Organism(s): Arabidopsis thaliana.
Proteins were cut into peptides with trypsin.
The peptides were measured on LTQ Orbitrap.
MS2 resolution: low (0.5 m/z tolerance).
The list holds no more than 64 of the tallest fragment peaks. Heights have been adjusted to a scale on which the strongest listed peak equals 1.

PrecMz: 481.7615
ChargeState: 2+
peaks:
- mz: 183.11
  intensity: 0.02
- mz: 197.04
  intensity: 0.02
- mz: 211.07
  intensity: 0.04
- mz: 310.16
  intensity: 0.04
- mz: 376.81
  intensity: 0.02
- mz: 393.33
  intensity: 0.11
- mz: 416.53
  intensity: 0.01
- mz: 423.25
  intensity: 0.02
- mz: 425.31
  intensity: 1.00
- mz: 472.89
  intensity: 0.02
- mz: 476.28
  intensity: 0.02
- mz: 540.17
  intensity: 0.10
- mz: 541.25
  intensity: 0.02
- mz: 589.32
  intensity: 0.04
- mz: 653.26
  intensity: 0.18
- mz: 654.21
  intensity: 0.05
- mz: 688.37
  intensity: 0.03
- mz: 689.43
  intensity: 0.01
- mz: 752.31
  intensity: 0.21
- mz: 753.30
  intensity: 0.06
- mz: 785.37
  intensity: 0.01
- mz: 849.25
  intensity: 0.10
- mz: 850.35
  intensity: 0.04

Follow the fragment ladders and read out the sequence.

Charge 2+ and m/z 481.7615 put the neutral mass of the precursor at 961.508 Da.

For the y series, read from the C-terminus and start from water plus a proton (19.018):
y? 393.33: +374.31 = a gap of unknown composition
y? 540.17: +146.84 = tentatively F, or M(+15.99)
y? 653.26: +113.09 = L/I
y? 752.31: +99.05 = V
y? 849.25: +96.94 = P
Mass difference, last y ion to MH+: 113.27 = L/I

The b series is read from the N-terminus and starts from a proton (1.007):
b2 211.07: +210.06 = a gap that fits L/I + P (order open)
b3 310.16: +99.09 = V
b4 423.25: +113.09 = L/I

Result: LPVL<146.84><374.31>, incomplete where a mass is shown. L is written for L/I.

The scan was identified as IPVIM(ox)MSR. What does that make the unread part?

The gap of 146.84 is M(ox), calculated 147.035.
The gap of 374.31 is MSR, calculated 374.174.
Its calculated mass is 961.509 Da, and the precursor gives 961.508.

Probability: 85%
Other possibilities: IPVIMM(ox)SR (prob. 15%)
Ion assignments (first sequence): 393.33: y3; 540.17: y4; 653.26: y5; 752.31: y6; 376.81: y6(2+); 849.25: y7; 425.31: y7(2+); 211.07: b2; 310.16: b3; 423.25: b4; 183.11: a2; 472.89: parent-H2O(2+); 541.25: y4 13C; 654.21: y5 13C; 753.30: y6 13C; 850.35: y7 13C